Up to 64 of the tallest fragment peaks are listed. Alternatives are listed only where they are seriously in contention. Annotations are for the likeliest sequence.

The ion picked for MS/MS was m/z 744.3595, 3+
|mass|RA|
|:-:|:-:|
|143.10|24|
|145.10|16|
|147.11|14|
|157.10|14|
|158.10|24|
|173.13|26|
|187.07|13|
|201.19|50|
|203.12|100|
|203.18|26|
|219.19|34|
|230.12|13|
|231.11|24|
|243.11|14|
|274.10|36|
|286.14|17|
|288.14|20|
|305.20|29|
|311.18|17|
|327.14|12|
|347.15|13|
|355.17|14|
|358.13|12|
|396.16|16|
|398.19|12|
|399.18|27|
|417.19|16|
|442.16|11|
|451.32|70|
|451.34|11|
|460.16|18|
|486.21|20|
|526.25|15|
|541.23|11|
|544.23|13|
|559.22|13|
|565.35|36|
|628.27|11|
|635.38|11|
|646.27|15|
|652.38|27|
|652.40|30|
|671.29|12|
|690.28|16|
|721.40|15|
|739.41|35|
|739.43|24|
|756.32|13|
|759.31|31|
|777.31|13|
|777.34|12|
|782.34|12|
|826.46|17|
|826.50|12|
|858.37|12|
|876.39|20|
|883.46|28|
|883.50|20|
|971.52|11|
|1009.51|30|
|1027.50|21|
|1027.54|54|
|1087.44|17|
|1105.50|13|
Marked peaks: 451.32 y1, 565.35 y2, 652.40 y3, 739.43 y4, 826.46 y5, 883.50 y6, 1027.54 y8, 231.11 b2, 288.14 b3, 417.19 b4, 690.28 b7, 777.31 b8, 876.39 b9, 1105.50 b12, 635.38 y3-NH3, 721.40 y4-H2O, 1009.51 y8-H2O, 399.18 b4-H2O, 486.21 b5-H2O, 759.31 b8-H2O, 858.37 b9-H2O, 203.12 a2, 157.10 VG internal, 274.10 GES internal
Possible identities:
1. MVGESADSVGATVGSGSSSNK[iTRAQ8plex] (confidence 0.99)
Modified residues: an iTRAQ 8-plex tag on K21; Monoisotopic mass: 2230.0690 Da; Precursor error: -5.5 ppm; Bonds covered: 14 of 20; Order not fixed by the main ion series: M1-V2, S5-D7, G10-T12, G14-S15

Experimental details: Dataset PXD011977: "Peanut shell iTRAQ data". Organism(s): Arachis hypogaea. Recorded for this sample: run type: fraction series; material: shell; extract: high-pH reversed-phase peptide fraction; itraq channels: mixed treatment conditions. Peptides were produced with trypsin as the protease. MS instrument: TripleTOF 5600.